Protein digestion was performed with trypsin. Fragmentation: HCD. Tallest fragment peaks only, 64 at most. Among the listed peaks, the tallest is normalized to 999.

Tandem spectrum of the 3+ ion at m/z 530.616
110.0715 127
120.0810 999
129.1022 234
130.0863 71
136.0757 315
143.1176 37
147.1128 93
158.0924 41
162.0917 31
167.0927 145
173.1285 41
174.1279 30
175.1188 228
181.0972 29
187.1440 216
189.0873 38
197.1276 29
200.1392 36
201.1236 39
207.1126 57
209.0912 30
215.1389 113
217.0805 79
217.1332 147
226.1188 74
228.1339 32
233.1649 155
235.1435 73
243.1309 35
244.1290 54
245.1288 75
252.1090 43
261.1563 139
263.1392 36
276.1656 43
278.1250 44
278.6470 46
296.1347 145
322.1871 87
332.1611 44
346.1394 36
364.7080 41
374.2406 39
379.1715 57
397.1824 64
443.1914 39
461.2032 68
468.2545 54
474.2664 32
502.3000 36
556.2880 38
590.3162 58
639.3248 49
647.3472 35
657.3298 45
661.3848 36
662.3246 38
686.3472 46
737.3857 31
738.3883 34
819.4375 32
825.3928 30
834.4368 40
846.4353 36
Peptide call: (+57.02)-FITHTVPFSEINK
Chance of being right: 0.55
Could also be: FITH(+57.02)TVPFSEINK - 0.15
The site of the modification is ambiguous.
Interpreted peaks, assuming the first: 110.07 -> immonium H, 120.08 -> immonium F, 129.10 -> y1-H2O, 130.09 -> y1-NH3, 147.11 -> y1, 244.13 -> y2-NH3, 261.16 -> y2, 278.65 -> b4^2+, 332.16 -> int(PFS), 374.24 -> y3, 461.20 -> int(PFSE), 556.29 -> b4, 590.32 -> y5, 639.32 -> b5-H2O, 657.33 -> b5, 737.39 -> y6, 738.39 -> b6-H2O, 834.44 -> y7